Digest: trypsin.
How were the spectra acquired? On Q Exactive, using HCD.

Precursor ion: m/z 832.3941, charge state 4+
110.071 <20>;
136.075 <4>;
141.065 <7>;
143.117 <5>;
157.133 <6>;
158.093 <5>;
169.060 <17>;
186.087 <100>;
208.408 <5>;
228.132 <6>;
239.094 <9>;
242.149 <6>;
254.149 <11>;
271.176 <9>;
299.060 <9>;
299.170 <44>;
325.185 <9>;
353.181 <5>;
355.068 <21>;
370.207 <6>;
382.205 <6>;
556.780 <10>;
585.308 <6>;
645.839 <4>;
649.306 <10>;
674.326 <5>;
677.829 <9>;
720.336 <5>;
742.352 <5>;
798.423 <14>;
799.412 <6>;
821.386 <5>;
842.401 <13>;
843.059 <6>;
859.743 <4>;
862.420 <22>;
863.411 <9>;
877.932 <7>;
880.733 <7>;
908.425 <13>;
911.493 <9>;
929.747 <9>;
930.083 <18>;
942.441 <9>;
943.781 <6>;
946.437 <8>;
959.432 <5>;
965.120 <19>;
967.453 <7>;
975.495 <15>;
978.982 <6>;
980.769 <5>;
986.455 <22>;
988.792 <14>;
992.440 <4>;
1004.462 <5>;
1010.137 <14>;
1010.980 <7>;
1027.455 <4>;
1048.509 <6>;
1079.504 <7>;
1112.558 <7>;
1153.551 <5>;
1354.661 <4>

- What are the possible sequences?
  - ANLAGLM[Oxidation]DGYFHHEASIEGGQHLNVNVM[Oxidation]NR - 99%

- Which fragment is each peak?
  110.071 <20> immonium H;
136.075 <4> immonium Y;
141.065 <7> unknown;
143.117 <5> unknown;
157.133 <6> unknown;
158.093 <5> a2;
169.060 <17> b2-NH3;
186.087 <100> b2;
208.408 <5> unknown;
228.132 <6> internal NL;
239.094 <9> unknown;
242.149 <6> internal LAG;
254.149 <11> unknown;
271.176 <9> a3;
299.060 <9> unknown;
299.170 <44> b3;
325.185 <9> unknown;
353.181 <5> b4-NH3;
355.068 <21> unknown;
370.207 <6> b4;
382.205 <6> unknown;
556.780 <10> y9++;
585.308 <6> y5-CH4SO;
645.839 <4> y12-CH4SO++;
649.306 <10> y5;
674.326 <5> y18+++;
677.829 <9> y12++;
720.336 <5> unknown;
742.352 <5> y13++;
798.423 <14> y7-CH4SO;
799.412 <6> unknown;
821.386 <5> unknown;
842.401 <13> y15++;
843.059 <6> unknown;
859.743 <4> unknown;
862.420 <22> y7;
863.411 <9> unknown;
877.932 <7> y16++;
880.733 <7> y23+++;
908.425 <13> unknown;
911.493 <9> unknown;
929.747 <9> y24+++;
930.083 <18> y24+++ iso1;
942.441 <9> y17++;
943.781 <6> unknown;
946.437 <8> unknown;
959.432 <5> unknown;
965.120 <19> unknown;
967.453 <7> y25+++;
975.495 <15> y8;
978.982 <6> y18-CH4SO++;
980.769 <5> unknown;
986.455 <22> y26+++;
988.792 <14> unknown;
992.440 <4> unknown;
1004.462 <5> b10-H2O;
1010.137 <14> y27+++;
1010.980 <7> y18++;
1027.455 <4> unknown;
1048.509 <6> unknown;
1079.504 <7> y19++;
1112.558 <7> y9;
1153.551 <5> unknown;
1354.661 <4> y12

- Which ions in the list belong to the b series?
  b2, b3 and b4.